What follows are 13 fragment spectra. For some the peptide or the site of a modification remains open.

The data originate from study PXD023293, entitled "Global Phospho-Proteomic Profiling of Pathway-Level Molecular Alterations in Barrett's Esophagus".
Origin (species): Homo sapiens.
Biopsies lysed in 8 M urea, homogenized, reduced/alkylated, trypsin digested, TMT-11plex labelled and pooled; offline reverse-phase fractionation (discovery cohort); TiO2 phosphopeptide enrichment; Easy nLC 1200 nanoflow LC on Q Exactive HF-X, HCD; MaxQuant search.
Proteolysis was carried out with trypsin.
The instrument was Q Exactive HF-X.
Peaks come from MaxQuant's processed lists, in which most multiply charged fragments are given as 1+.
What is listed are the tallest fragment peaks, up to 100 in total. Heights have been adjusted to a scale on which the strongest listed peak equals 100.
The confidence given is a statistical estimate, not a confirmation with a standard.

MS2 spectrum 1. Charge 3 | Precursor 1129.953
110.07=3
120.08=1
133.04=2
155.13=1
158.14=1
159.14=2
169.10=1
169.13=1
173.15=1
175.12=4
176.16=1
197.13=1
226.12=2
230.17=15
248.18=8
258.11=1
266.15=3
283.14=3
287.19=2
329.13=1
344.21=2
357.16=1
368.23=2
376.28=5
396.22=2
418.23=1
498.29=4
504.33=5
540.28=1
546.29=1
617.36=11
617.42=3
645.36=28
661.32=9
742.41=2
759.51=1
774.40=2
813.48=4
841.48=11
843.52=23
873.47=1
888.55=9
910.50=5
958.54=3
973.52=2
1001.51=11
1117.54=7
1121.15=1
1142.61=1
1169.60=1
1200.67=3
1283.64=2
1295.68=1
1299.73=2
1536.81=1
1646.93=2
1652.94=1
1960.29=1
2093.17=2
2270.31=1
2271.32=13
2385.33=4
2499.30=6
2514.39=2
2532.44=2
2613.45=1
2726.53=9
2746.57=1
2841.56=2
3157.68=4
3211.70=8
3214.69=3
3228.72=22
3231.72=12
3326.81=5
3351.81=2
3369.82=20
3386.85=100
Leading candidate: [TMT6plex]-GMQDLVEDFK[TMT6plex]NK[TMT6plex]YEDEINK[TMT6plex]R
ID confidence: probable
Close rivals: none close
Calculated monoisotopic mass: 3386.8316 Da
Protein's organism: Homo sapiens
Residues whose order the peaks leave open: E7-D8, F9-N11, Y13-D15, I17-K19
Peak annotations:
m/z 120.08: F immonium
m/z 175.12: y1
m/z 230.17: whole tag
m/z 287.19: b1
m/z 418.23: b2
m/z 546.29: b3
m/z 661.32: b4
m/z 759.51: y4
m/z 774.40: b5
m/z 873.47: b6
m/z 888.55: y5
m/z 1117.54: b8
m/z 1295.68: y8
m/z 1652.94: y9
m/z 2093.17: b12
m/z 2271.32: y12

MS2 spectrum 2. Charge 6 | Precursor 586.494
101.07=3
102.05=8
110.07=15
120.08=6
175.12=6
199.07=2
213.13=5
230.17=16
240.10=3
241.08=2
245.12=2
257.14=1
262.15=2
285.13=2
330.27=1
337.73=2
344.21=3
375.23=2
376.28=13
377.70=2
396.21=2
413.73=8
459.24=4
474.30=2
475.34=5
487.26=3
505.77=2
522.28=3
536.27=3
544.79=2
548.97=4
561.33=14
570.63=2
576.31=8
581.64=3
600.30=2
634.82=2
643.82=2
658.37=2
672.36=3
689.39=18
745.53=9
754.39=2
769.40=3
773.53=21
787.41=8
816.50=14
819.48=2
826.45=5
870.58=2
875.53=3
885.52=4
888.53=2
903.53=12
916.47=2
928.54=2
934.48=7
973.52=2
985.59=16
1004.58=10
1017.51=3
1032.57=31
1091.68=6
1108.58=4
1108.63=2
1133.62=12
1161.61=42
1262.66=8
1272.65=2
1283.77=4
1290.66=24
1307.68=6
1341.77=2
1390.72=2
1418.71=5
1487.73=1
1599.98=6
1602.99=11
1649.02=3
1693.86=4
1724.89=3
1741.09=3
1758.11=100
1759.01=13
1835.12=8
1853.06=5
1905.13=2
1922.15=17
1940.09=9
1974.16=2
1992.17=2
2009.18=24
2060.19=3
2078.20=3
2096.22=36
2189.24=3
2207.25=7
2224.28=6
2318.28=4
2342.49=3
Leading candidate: [TMT6plex]-NDK[TMT6plex]SEEEQSSSSVK[TMT6plex]K[TMT6plex]DETNVK[TMT6plex]
ID confidence: secure
Close rivals: none close
Calculated monoisotopic mass: 3512.9184 Da
Protein's organism: Homo sapiens
Residues whose order the peaks leave open: S12-V13, K14-D16, E17-N19
Peak annotations:
m/z 101.07: Q immonium
m/z 102.05: E immonium
m/z 230.17: whole tag
m/z 344.21: b1
m/z 376.28: y1
m/z 459.24: b2
m/z 475.34: y2
m/z 816.50: b3
m/z 819.48: y5
m/z 875.53: a4
m/z 885.52: b4-18
m/z 903.53: b4
m/z 1004.58: a5
m/z 1032.57: b5
m/z 1133.62: a6
m/z 1161.61: b6
m/z 1262.66: a7
m/z 1272.65: b7-18
m/z 1290.66: b7
m/z 1390.72: a8
m/z 1418.71: b8
m/z 1487.73: b9-18
m/z 1649.02: y8
m/z 1835.12: y10
m/z 1905.13: y11-17
m/z 1922.15: y11
m/z 1992.17: y12-17
m/z 2009.18: y12
m/z 2078.20: y13-18
m/z 2096.22: y13
m/z 2207.25: y14-17
m/z 2224.28: y14

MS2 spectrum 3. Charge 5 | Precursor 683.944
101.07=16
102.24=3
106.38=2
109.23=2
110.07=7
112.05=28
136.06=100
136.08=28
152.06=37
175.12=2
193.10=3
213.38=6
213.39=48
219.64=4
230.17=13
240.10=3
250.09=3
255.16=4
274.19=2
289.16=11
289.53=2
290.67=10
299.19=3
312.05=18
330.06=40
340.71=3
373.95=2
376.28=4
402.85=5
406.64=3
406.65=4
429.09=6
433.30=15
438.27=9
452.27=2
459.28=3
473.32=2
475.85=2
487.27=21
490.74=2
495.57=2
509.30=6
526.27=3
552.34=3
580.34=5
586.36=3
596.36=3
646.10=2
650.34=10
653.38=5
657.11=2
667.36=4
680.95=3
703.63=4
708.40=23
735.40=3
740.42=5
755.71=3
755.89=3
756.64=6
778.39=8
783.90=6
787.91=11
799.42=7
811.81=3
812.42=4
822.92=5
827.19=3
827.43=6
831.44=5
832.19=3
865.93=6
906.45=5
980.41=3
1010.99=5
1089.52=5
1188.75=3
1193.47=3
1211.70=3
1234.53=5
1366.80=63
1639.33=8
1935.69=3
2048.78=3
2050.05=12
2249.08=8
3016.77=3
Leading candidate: [TMT6plex]-AHAAQVTC[Carbamidomethyl]VAASPHK[TMT6plex]DSVFLSC[Carbamidomethyl]SEDNR
ID confidence: probable
Close rivals: none close
Calculated monoisotopic mass: 3414.6815 Da
Protein's organism: Homo sapiens
Residues whose order the peaks leave open: A1-H2, V6-V9, A11-F19, L20-D25
Peak annotations:
m/z 101.07: Q immonium
m/z 110.07: H immonium
m/z 175.12: y1
m/z 219.64: b2^2
m/z 230.17: whole tag
m/z 255.16: b3^2
m/z 289.16: y2
m/z 290.67: b4^2
m/z 438.27: b2
m/z 509.30: b3
m/z 552.34: a4
m/z 580.34: b4
m/z 708.40: b5
m/z 980.41: y8
m/z 1089.52: y17^2
m/z 2249.08: y18

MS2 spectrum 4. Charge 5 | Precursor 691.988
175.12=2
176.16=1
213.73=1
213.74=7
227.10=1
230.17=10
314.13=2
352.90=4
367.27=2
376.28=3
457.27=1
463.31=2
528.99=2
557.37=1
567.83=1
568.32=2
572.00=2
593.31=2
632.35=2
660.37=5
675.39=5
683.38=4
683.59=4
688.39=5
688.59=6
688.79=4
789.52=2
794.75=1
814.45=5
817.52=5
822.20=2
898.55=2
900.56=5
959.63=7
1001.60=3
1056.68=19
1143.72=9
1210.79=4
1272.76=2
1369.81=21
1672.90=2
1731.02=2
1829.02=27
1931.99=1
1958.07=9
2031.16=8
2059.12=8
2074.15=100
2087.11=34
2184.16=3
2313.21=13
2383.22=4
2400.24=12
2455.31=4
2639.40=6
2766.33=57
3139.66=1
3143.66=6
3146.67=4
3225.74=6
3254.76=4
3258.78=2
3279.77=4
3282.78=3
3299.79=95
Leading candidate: [TMT6plex]-EK[TMT6plex]TPSPK[TMT6plex]EEDEEPESPPEK[TMT6plex]K[TMT6plex]
ID confidence: secure
Close rivals: none close
Calculated monoisotopic mass: 3454.9057 Da
Protein's organism: Homo sapiens
Residues whose order the peaks leave open: E1-T3, P4-S5, P6-E8, P17-E18
Peak annotations:
m/z 230.17: whole tag
m/z 314.13: PES internal
m/z 352.90: y5^3
m/z 367.27: y2^2
m/z 376.28: y1
m/z 457.27: y8^3
m/z 528.99: b8^3
m/z 572.00: b9^3
m/z 688.39: parent-18^5
m/z 688.59: parent-17^5
m/z 688.79: parent-17^5+i
m/z 789.52: a3
m/z 814.45: y10^2
m/z 817.52: b3
m/z 959.63: y4
m/z 1001.60: b5
m/z 1056.68: y5
m/z 1143.72: y6
m/z 1272.76: y7
m/z 1369.81: y8
m/z 1829.02: b10
m/z 1958.07: b11
m/z 2059.12: a12
m/z 2087.11: b12
m/z 2184.16: b13
m/z 2313.21: b14
m/z 2383.22: b15-17
m/z 2400.24: b15
m/z 2455.31: y15
m/z 2639.40: y17

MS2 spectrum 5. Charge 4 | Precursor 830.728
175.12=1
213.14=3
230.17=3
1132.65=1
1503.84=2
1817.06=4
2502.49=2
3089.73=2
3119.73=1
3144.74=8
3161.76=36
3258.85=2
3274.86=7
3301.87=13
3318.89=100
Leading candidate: [TMT6plex]-TETQEK[TMT6plex]NTLPTK[TMT6plex]ETIEQEK[TMT6plex]R
ID confidence: uncertain
Close rivals: none close
Peak annotations:
m/z 175.12: y1
m/z 230.17: whole tag
m/z 1132.65: y7
m/z 1503.84: b9
m/z 1817.06: y11
m/z 2502.49: y15

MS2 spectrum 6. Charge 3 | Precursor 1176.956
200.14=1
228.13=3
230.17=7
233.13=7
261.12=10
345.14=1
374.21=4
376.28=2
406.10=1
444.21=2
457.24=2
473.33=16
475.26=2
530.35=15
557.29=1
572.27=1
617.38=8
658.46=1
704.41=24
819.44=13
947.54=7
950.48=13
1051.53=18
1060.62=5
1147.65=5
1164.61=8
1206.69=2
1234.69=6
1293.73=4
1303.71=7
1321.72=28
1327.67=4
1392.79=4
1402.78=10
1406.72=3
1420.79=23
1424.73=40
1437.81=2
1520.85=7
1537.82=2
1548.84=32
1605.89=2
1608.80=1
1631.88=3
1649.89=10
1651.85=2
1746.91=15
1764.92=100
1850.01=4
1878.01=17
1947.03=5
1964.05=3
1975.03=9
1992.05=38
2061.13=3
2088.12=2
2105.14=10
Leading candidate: [TMT6plex]-AK[TMT6plex]C[Carbamidomethyl]ELSSSVQTDINLPYLTMDSSGPK[TMT6plex]
ID confidence: secure
Close rivals: none close
Calculated monoisotopic mass: 3527.8460 Da
Protein's organism: Homo sapiens
Residues whose order the peaks leave open: A1-K2, C3-E4
Peak annotations:
m/z 200.14: VQ-28 internal
m/z 228.13: VQ internal
m/z 230.17: whole tag
m/z 233.13: PY-28 internal
m/z 261.12: PY internal
m/z 345.14: QTD internal
m/z 374.21: LPY internal
m/z 376.28: y1
m/z 444.21: VQTD internal
m/z 473.33: y2
m/z 475.26: PYLT internal
m/z 530.35: y3
m/z 617.38: y4
m/z 658.46: b2
m/z 704.41: y5
m/z 819.44: y6
m/z 947.54: b4
m/z 950.48: y7
m/z 1051.53: y8
m/z 1060.62: b5
m/z 1147.65: b6
m/z 1164.61: y9
m/z 1206.69: a7
m/z 1234.69: b7
m/z 1293.73: a8
m/z 1303.71: b8-18
m/z 1321.72: b8
m/z 1327.67: y10
m/z 1392.79: a9
m/z 1402.78: b9-18
m/z 1406.72: y11-18
m/z 1420.79: b9
m/z 1424.73: y11
m/z 1520.85: a10
m/z 1537.82: y12
m/z 1548.84: b10
m/z 1631.88: b11-18
m/z 1649.89: b11
m/z 1651.85: y13
m/z 1746.91: b12-18
m/z 1764.92: b12
m/z 1850.01: a13
m/z 1878.01: b13
m/z 1964.05: a14
m/z 1975.03: b14-17
m/z 1992.05: b14
m/z 2088.12: b15-17
m/z 2105.14: b15

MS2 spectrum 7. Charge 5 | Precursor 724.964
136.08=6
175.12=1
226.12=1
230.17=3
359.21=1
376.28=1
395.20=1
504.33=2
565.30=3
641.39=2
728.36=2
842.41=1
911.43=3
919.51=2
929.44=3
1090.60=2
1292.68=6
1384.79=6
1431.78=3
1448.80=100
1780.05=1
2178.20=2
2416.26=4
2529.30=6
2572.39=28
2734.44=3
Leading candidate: [TMT6plex]-GMFYNSYPQQDGK[TMT6plex]SDGTETSTNLHQK[TMT6plex]
ID confidence: probable
Close rivals: none close
Calculated monoisotopic mass: 3619.7822 Da
Protein's organism: Homo sapiens
Residues whose order the peaks leave open: G1-F3, P8-L23
Peak annotations:
m/z 136.08: Y immonium
m/z 230.17: whole tag
m/z 376.28: y1
m/z 504.33: y2
m/z 565.30: b3
m/z 641.39: y3
m/z 728.36: b4
m/z 842.41: b5
m/z 911.43: b6-18
m/z 929.44: b6
m/z 2529.30: y19

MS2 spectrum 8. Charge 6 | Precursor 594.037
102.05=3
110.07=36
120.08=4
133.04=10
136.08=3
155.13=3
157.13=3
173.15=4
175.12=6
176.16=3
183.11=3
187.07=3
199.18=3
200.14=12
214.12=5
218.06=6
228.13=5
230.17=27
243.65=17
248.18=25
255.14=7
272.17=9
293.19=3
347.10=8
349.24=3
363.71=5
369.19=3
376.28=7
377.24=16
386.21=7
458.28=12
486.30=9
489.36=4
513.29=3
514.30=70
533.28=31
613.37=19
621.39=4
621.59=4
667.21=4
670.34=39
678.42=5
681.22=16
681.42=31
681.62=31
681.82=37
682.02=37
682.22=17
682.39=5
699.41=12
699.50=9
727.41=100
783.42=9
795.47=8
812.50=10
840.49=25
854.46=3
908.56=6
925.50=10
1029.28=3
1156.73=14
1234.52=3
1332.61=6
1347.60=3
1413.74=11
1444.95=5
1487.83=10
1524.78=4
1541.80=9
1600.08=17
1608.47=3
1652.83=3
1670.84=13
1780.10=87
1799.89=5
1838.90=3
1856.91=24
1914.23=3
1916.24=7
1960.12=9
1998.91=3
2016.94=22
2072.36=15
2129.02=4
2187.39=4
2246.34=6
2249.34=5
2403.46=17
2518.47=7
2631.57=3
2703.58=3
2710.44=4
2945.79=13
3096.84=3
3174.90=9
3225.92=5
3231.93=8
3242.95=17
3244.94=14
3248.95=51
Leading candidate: [TMT6plex]-LDIK[TMT6plex]LDSEDK[TMT6plex]DK[TMT6plex]EGK[TMT6plex]PLLK[TMT6plex]
ID confidence: probable
Close rivals: none close
Calculated monoisotopic mass: 3558.1825 Da
Protein's organism: Homo sapiens
Residues whose order the peaks leave open: L1-D2, I3-K4, S7-E8, K10-D11, K12-K15, P16-L17
Peak annotations:
m/z 102.05: E immonium
m/z 230.17: whole tag
m/z 376.28: y1
m/z 458.28: b2
m/z 489.36: y2
m/z 699.50: y4
m/z 1156.73: b6
m/z 1487.83: b9
m/z 1600.08: y8
m/z 1780.10: parent^2
m/z 1960.12: b11
m/z 2072.36: y10
m/z 2187.39: y11
m/z 2403.46: y13
m/z 2518.47: y14
m/z 2631.57: y15

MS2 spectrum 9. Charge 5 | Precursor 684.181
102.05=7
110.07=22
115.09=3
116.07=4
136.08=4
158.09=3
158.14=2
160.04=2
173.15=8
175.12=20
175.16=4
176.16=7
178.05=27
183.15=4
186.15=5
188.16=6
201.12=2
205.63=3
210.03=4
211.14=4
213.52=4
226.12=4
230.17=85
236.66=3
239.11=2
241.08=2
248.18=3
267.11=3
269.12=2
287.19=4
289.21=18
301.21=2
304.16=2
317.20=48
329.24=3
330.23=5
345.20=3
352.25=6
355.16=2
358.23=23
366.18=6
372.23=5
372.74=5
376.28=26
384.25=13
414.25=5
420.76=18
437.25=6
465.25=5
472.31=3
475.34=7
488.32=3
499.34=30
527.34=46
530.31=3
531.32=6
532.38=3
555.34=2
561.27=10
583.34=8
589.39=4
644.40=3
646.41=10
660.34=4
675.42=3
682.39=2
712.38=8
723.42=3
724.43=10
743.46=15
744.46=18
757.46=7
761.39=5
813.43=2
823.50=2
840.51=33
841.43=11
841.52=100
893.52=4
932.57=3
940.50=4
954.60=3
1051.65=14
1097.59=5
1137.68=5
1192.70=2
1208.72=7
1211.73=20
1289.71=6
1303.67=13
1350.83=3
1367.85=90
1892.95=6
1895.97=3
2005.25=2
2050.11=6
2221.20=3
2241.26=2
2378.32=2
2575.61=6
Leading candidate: [TMT6plex]-QPQEEVVHEDQGK[TMT6plex]K[TMT6plex]PQDQLVIER
ID confidence: probable
Close rivals: none close
Calculated monoisotopic mass: 3415.8668 Da
Protein's organism: Homo sapiens
Residues whose order the peaks leave open: P2-Q3, E9-K14, P15-D17, Q18-I21
Peak annotations:
m/z 102.05: E immonium
m/z 110.07: H immonium
m/z 158.09: y1-17
m/z 175.12: y1
m/z 230.17: whole tag
m/z 304.16: y2
m/z 330.23: a1
m/z 358.23: b1
m/z 555.34: a3
m/z 583.34: b3
m/z 712.38: b4
m/z 757.46: y6
m/z 813.43: a5
m/z 841.43: b5
m/z 940.50: b6
m/z 1097.59: y9
m/z 2241.26: y15
m/z 2378.32: y16

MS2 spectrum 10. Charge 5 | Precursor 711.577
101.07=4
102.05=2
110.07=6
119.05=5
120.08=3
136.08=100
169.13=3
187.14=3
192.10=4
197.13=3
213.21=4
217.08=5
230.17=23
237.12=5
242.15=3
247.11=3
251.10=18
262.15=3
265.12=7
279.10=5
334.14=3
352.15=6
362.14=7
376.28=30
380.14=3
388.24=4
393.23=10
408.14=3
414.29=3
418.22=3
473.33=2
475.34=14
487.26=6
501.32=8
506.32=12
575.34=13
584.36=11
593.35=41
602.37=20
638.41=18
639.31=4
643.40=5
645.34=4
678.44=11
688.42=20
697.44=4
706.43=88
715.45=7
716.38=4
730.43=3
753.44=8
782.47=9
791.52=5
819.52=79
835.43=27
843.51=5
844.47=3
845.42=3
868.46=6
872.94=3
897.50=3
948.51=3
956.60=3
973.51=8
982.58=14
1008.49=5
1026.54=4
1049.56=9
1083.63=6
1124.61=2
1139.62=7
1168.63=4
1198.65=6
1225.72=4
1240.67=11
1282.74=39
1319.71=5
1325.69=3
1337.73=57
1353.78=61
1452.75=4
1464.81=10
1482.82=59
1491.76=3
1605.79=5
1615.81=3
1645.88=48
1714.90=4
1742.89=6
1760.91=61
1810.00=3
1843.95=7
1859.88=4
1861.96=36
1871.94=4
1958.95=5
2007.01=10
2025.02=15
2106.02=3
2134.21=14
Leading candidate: [TMT6plex]-SALTIQLIQNHFVDEYDPTIEDSYRK[TMT6plex]
ID confidence: secure
Close rivals: none close
Calculated monoisotopic mass: 3552.8506 Da
Residues whose order the peaks leave open: S1-A2, I8-H11, S23-R25
Peak annotations:
m/z 101.07: Q immonium
m/z 102.05: E immonium
m/z 110.07: H immonium
m/z 120.08: F immonium
m/z 136.08: Y immonium
m/z 230.17: whole tag
m/z 376.28: y1
m/z 388.24: b2
m/z 408.14: DEY internal
m/z 473.33: a3
m/z 501.32: b3
m/z 584.36: b4-18
m/z 602.37: b4
m/z 697.44: b5-18
m/z 715.45: b5
m/z 782.47: y4
m/z 843.51: b6
m/z 897.50: y5
m/z 956.60: b7
m/z 1026.54: y6
m/z 1139.62: y7
m/z 1240.67: y8
m/z 1319.71: y9-18
m/z 1337.73: y9
m/z 1452.75: y10
m/z 1615.81: y11
m/z 1810.00: b14
m/z 1859.88: y13
m/z 1958.95: y14
m/z 2106.02: y15

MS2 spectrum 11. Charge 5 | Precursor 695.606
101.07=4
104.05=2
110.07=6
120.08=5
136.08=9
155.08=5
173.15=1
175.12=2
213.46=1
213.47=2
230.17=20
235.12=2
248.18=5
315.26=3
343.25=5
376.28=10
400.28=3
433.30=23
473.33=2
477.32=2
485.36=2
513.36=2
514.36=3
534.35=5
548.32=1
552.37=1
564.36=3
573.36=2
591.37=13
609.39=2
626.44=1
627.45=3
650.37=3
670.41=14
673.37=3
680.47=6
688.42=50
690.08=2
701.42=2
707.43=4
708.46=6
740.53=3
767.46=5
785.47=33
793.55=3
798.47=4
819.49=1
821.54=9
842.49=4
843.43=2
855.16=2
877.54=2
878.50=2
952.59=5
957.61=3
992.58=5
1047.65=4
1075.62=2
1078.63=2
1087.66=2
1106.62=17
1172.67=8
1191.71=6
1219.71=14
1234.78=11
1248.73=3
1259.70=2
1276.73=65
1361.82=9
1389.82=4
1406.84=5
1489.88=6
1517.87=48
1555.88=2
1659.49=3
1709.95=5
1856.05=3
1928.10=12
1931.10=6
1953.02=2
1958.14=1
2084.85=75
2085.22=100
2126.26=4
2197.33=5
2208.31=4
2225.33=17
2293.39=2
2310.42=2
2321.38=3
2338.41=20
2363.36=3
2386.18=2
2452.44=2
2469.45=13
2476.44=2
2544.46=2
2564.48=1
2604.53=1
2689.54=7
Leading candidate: [TMT6plex]-EK[TMT6plex]FENLGIQPPK[TMT6plex]GVLMYGPPGTGK[TMT6plex]
ID confidence: secure
Close rivals: none close
Calculated monoisotopic mass: 3472.9928 Da
Protein's organism: Homo sapiens
Residues whose order the peaks leave open: E1-E4, P10-G13
Peak annotations:
m/z 101.07: Q immonium
m/z 104.05: M immonium
m/z 120.08: F immonium
m/z 136.08: Y immonium
m/z 155.08: GP internal
m/z 230.17: whole tag
m/z 376.28: y1
m/z 433.30: y2
m/z 534.35: y3
m/z 552.37: PPK[TMT6plex] internal
m/z 573.36: y4-18
m/z 591.37: y4
m/z 609.39: PPK[TMT6plex]G internal
m/z 670.41: y5-18
m/z 688.42: y5
m/z 708.46: PPK[TMT6plex]GV internal
m/z 767.46: y6-18
m/z 785.47: y6
m/z 821.54: PPK[TMT6plex]GVL internal
m/z 842.49: y7
m/z 992.58: b4
m/z 1078.63: a5
m/z 1106.62: b5
m/z 1191.71: a6
m/z 1219.71: b6
m/z 1248.73: a7
m/z 1259.70: b7-17
m/z 1276.73: b7
m/z 1361.82: a8
m/z 1389.82: b8
m/z 1489.88: a9
m/z 1517.87: b9
m/z 2126.26: b13
m/z 2197.33: a14
m/z 2208.31: b14-17
m/z 2225.33: b14
m/z 2310.42: a15
m/z 2321.38: b15-17
m/z 2338.41: b15
m/z 2452.44: b16-17
m/z 2469.45: b16
m/z 2689.54: b18

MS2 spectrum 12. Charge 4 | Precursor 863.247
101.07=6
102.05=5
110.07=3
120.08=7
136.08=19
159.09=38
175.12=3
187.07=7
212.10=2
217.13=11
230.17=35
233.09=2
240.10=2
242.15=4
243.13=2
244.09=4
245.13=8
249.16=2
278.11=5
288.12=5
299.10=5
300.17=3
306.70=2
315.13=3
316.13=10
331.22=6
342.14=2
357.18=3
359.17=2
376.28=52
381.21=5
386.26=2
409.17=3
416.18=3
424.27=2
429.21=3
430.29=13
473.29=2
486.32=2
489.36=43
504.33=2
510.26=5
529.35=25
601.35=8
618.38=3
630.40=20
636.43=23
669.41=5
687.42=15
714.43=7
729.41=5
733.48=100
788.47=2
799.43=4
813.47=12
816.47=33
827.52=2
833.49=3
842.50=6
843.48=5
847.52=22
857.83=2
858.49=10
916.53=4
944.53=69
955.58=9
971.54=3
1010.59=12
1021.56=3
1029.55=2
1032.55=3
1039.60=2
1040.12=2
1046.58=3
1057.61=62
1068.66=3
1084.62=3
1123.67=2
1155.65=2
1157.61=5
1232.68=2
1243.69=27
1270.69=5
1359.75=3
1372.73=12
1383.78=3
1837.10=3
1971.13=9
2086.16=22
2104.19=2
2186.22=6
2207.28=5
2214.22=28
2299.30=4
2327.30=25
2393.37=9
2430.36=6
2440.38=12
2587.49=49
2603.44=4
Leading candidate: [TMT6plex]-TVVTGEQIWEIQK[TMT6plex]DQLLYNPFLK[TMT6plex]
ID confidence: secure
Close rivals: none close
Calculated monoisotopic mass: 3448.9579 Da
Protein's organism: Homo sapiens
Residues whose order the peaks leave open: I11-Q12
Peak annotations:
m/z 101.07: Q immonium
m/z 102.05: E immonium
m/z 120.08: F immonium
m/z 136.08: Y immonium
m/z 159.09: W immonium
m/z 187.07: GE internal
m/z 212.10: NP internal
m/z 217.13: PF-28 internal
m/z 230.17: whole tag
m/z 242.15: QI internal
m/z 243.13: EI internal
m/z 244.09: DQ internal
m/z 245.13: PF internal
m/z 278.11: YN internal
m/z 288.12: TGE internal
m/z 300.17: IW internal
m/z 315.13: GEQ internal
m/z 316.13: WE internal
m/z 331.22: b1
m/z 357.18: DQL internal
m/z 359.17: NPF internal
m/z 376.28: y1
m/z 416.18: TGEQ internal
m/z 424.27: y5^2
m/z 429.21: IWE internal
m/z 430.29: b2
m/z 473.29: K[TMT6plex]D internal
m/z 486.32: QK[TMT6plex] internal
m/z 489.36: y2
m/z 529.35: b3
m/z 601.35: QK[TMT6plex]D internal
m/z 630.40: b4
m/z 636.43: y3
m/z 669.41: b5-18
m/z 687.42: b5
m/z 714.43: IQK[TMT6plex]D internal
m/z 729.41: QK[TMT6plex]DQ internal
m/z 733.48: y4
m/z 788.47: a6
m/z 816.47: b6
m/z 847.52: y5
m/z 916.53: a7
m/z 944.53: b7
m/z 1010.59: y6
m/z 1039.60: b8-18
m/z 1057.61: b8
m/z 1123.67: y7
m/z 1155.65: b16-17^2
m/z 1243.69: b9
m/z 1372.73: b10
m/z 1837.10: y11
m/z 1971.13: b13
m/z 2086.16: b14
m/z 2186.22: a15
m/z 2207.28: y14
m/z 2214.22: b15
m/z 2299.30: a16
m/z 2327.30: b16
m/z 2393.37: y15
m/z 2440.38: b17
m/z 2603.44: b18

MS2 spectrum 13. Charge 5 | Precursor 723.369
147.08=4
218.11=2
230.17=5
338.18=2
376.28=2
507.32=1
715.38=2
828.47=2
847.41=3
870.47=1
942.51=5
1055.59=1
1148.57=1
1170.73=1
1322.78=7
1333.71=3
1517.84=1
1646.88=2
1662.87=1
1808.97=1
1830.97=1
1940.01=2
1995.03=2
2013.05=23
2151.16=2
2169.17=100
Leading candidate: [TMT6plex]-AVIK[TMT6plex]NADMSEEMQQDSVEC[Carbamidomethyl]ATQALEK[TMT6plex]
ID confidence: uncertain
Close rivals: none close
Peak annotations:
m/z 230.17: whole tag
m/z 376.28: y1
m/z 1170.73: b7
m/z 1517.84: b10
m/z 1646.88: b11